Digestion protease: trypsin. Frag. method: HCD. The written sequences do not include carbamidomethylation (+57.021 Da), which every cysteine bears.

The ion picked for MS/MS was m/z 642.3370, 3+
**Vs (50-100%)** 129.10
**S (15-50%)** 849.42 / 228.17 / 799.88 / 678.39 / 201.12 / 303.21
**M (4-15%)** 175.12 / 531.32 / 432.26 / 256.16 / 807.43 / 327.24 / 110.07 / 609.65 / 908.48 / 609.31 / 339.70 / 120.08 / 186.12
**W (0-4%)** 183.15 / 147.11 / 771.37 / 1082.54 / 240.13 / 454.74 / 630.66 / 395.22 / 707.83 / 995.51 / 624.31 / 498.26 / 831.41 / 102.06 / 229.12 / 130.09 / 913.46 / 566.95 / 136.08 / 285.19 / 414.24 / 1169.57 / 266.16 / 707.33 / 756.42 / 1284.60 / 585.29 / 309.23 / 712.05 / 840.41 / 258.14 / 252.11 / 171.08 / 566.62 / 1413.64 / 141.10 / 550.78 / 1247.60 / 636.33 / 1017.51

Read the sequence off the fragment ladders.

The uncharged mass of the precursor at m/z 642.3370 (3+) is 1923.989 Da.

Take water plus a proton (19.018) as the start and read the y series from the C-terminus:
y1 175.12: +156.10 = R
y2 303.21: +128.09 = K
y3 432.26: +129.05 = E
y4 531.32: +99.06 = V
y5 678.39: +147.07 = F
y6 807.43: +129.04 = E
y7 908.48: +101.05 = T
y8 995.51: +87.03 = S
y9 1082.54: +87.03 = S
y10 1169.57: +87.03 = S
y11 1284.60: +115.03 = D
y12 1413.64: +129.04 = E
Remaining mass between the last y ion and MH+: 511.36 = a gap that this step does not resolve

b ions read from the N-terminal end; the starting point is a proton (1.007):
b2 228.17: +227.16 = tentatively K + V, order unknown
b3 327.24: +99.07 = V
b ion 756.42: +429.18 = a gap that this step does not resolve
b ion 1017.51: +261.09 = tentatively C(+57.02) + T, or M(+15.99) + N, order unknown
b ion 1247.60: +230.09 = tentatively E + T, or M + V, order unknown

From b 327.24, y 1413.64 and the neutral mass: 185.12 = tentatively G + K, order unknown

Partial sequence: <227.16>V<185.12>EDSSSTEFVEKR.

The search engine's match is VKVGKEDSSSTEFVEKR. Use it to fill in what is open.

227.16 Da is VK, whose residues add up to 227.163.
185.12 Da is GK, whose residues add up to 185.116.
Calculated mass 1923.990 Da; observed 1923.989 Da.

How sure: confident, 99%
Annotation: y15²⁺ = 849.42, b2 = 228.17, y14²⁺ = 799.88, y5 = 678.39, int. VE-CO = 201.12, y2 = 303.21, y1 = 175.12, y4 = 531.32, y3 = 432.26, y6 = 807.43, b3 = 327.24, y16³⁺+i = 609.65, y7 = 908.48, y16³⁺ = 609.31, y5²⁺ = 339.70, F immonium = 120.08, int. GK = 186.12, y13²⁺ = 771.37, y9 = 1082.54, int. KE-H2O = 240.13, y7²⁺ = 454.74, y6-H2O²⁺ = 395.22, y12²⁺+i = 707.83, y8 = 995.51, b12²⁺ = 624.31, y8²⁺ = 498.26, E immonium = 102.06, int. VE = 229.12, y16²⁺ = 913.46, int. KVG = 285.19, int. VGKE = 414.24, y10 = 1169.57, y4²⁺ = 266.16, y12²⁺ = 707.33, b7 = 756.42, y11 = 1284.60, y10²⁺ = 585.29, b3-H2O = 309.23, y15-H2O²⁺ = 840.41, int. KE = 258.14, y15³⁺ = 566.62, y12 = 1413.64, b11-H2O²⁺ = 550.78, b12 = 1247.60, parent-H2O³⁺ = 636.33, b10 = 1017.51